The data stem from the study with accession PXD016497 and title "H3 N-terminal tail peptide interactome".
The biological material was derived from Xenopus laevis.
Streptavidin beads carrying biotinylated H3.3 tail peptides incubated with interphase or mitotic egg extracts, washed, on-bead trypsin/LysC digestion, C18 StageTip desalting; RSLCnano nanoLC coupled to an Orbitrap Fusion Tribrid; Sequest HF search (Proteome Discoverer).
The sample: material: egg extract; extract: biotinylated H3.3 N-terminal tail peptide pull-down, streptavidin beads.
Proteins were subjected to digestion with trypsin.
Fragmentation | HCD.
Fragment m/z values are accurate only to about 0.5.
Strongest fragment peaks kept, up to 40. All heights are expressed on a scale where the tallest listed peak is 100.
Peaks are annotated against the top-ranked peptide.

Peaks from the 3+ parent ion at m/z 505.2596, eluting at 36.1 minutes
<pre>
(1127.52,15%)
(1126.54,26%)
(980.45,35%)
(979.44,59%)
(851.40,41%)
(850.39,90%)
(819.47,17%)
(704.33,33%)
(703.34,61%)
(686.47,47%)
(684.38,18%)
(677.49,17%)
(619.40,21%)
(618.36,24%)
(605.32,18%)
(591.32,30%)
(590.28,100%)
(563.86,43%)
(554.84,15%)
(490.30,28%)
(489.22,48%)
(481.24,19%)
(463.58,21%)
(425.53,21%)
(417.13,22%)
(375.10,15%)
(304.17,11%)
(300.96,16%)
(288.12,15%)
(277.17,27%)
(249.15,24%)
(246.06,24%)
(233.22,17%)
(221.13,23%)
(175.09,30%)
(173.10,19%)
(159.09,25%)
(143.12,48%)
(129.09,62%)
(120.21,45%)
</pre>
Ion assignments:
y1	175.09
y2	304.17
y4	489.22
y5	590.28
y6	703.34
y7	850.39
y7++	425.53
y8	979.44
y9	1126.54
y9++	563.86
y12++	686.47
b2	143.12
y8-H2O++	481.24
y9-H2O++	554.84
y10-H2O++	605.32
y12-H2O++	677.49
Imm-F	120.21
y5 isotope	591.32
y6 isotope	704.33
y7 isotope	851.40
y8 isotope	980.45
y9 isotope	1127.52
Candidates, best first:
1) AASGTFEFITGKER (secure)
Modified residues: none; Theoretical neutral mass: 1512.7573 Da; Mass error: -0.2 ppm; Cleavages seen: 9 of 13; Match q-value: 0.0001; Protein: MGC83495 protein (vwa5a.2.L, Q6IND5); Taxon: Xenopus laevis; Precursor neutral mass: 1512.757 Da